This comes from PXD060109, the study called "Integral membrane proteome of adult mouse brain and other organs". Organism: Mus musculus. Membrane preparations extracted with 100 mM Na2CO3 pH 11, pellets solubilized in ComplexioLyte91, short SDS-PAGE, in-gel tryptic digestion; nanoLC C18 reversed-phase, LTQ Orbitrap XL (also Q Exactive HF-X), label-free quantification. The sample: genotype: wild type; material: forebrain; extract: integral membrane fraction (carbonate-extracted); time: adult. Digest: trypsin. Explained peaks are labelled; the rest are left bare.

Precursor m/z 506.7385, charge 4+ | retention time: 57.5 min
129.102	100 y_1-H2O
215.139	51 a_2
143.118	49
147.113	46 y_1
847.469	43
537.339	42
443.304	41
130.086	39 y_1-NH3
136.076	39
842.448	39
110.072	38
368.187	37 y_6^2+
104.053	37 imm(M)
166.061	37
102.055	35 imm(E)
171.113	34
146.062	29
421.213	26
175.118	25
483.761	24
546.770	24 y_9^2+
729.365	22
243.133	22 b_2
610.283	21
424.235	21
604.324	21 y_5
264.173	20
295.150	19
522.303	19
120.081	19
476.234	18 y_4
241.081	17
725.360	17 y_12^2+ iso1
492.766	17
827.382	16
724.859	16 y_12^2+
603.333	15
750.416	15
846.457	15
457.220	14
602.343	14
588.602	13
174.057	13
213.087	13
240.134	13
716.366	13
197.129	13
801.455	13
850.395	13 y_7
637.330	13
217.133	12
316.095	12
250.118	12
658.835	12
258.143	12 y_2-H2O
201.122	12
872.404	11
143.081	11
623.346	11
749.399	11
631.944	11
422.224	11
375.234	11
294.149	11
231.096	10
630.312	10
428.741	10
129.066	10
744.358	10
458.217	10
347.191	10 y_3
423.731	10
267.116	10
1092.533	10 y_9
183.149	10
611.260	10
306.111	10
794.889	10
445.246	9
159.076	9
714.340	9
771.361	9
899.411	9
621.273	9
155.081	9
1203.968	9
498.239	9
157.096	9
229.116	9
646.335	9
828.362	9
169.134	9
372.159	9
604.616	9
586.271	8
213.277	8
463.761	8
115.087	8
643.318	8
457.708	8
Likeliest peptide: IEEGM(+15.99)DQINKDMKEAEK (confidence 0.99)
Modifications: oxidation on M5
Precursor error: +0.5 ppm
Bonds covered: 9 of 16
From protein: Synaptosomal-associated protein 25 (Snap25, P60879)
Position in protein: 60-76
Measured neutral mass: 2022.925 Da
Residues the ladder does not order: I1-E2, E3-M5, D6-I8, N9-K10, A15-E16